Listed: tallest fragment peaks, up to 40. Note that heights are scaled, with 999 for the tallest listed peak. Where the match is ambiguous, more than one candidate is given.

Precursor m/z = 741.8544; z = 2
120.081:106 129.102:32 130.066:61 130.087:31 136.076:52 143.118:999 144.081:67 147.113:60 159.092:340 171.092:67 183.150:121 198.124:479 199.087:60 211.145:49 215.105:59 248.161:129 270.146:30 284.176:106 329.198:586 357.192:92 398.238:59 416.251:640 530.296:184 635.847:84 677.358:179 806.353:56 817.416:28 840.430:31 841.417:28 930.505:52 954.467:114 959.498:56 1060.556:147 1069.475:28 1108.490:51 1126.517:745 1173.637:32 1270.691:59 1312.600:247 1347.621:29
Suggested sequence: [Carbamidomethyl]-LWGDNYFNPATK 0.85; none of these 0.15
Mods: carbamidomethylation on the N-terminus
Formula: C69H95N17O20
Share of listed intensity explained: 75%
Backbone bonds with an ion: 9 of 11
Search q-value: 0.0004
Taxon: Verticillium dahliae
Observed mass: 1481.694 Da
Fragment ions: 147.113 y1, 248.161 y2, 416.251 y4, 530.296 y5, 677.358 y6, 840.430 y7, 954.467 y8, 1126.517 y10, 1312.600 y11, 357.192 b2, 806.353 b6, 129.102 y1-H2O, 130.087 y1-NH3, 398.238 y4-H2O, 1108.490 y10-H2O, 143.118 a1, 329.198 a2, 270.146 internal-PAT, 120.081 imm(F), 136.076 imm(Y), 159.092 imm(W)

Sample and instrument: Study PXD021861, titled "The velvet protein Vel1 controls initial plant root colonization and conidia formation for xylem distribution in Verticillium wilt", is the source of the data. Organism: Verticillium dahliae JR2. Conditions of this sample: strain: JR2; material: mycelium; medium: potato dextrose medium; time: 72 h growth; extract: GFP-Trap affinity pull-down. The proteins had been digested by trypsin. MS used: Q Exactive HF. Where isotope peaks gave a fragment's charge, it was converted to its singly charged m/z.